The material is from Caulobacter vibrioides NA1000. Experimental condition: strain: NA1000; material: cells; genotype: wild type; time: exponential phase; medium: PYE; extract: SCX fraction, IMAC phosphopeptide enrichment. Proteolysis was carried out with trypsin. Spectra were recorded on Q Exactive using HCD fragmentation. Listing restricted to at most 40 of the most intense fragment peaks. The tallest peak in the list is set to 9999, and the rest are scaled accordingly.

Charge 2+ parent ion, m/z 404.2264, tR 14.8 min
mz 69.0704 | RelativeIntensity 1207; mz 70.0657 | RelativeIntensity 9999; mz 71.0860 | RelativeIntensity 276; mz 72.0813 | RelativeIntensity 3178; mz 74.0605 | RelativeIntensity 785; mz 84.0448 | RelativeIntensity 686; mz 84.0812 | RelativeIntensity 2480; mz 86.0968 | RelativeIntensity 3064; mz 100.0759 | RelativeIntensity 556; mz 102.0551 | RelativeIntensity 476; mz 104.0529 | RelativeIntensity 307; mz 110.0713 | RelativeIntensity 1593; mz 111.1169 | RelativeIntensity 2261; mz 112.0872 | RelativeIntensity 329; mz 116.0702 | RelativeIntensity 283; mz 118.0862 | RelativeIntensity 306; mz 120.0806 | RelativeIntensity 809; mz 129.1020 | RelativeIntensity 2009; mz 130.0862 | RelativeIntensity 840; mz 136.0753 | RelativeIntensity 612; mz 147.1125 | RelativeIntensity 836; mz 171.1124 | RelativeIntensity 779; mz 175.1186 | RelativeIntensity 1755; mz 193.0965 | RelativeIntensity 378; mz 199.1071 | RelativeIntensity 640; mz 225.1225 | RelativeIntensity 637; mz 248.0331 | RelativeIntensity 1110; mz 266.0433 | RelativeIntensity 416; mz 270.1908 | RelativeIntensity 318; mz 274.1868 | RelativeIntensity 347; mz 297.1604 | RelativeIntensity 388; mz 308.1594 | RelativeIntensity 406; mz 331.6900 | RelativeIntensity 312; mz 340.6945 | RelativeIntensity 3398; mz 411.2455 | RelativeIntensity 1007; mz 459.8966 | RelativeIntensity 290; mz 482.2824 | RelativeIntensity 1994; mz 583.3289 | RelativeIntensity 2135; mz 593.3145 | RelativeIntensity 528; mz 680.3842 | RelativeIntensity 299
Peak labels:
y1+ +R 175.12
y2+ +V 274.19
y3+ +H 411.25
y4+ +A 482.28
y5+ +T 583.33
y6+ +P 680.38
y6++ 340.69
b2+ +[Formyl]-VP 225.12
y6-H2O++ 331.69
b3-H2O+ 308.16
a1+ 100.08
internal PT-CO 171.11
internal PT 199.11
imm P 70.07
imm V 72.08
imm T 74.06
imm H 110.07
imm R-NH3 112.09
Peptide call: [Formyl]-VPTAHVR, probable
Mods: formylation on the N-terminus | Calculated mass: 806.4399 Da | Cleavages seen: 6 of 6 | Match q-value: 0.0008 | Neutral mass: 806.438 Da